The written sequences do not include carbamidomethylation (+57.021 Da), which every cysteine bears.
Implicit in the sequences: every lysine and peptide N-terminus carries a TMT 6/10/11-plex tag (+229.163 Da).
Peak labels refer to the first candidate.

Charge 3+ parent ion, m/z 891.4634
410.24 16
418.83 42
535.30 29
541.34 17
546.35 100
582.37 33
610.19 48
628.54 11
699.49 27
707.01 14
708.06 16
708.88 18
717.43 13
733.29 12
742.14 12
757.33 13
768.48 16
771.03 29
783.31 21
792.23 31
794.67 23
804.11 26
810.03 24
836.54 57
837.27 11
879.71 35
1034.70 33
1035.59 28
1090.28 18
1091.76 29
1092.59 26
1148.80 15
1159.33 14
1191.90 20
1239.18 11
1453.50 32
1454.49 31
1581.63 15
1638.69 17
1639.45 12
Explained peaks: none made
Best match: unassigned
Precursor neutral mass: 2671.368 Da

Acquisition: The sample analysed here came from Homo sapiens. Sample conditions: material: liver biopsy; clinical group: chronic hepatitis C virus infection; treatment: before and after direct-acting antiviral therapy mixed in TMT plex. The spectra were recorded on Orbitrap Fusion. Fragments were measured at unit resolution, so match them within 0.5 m/z.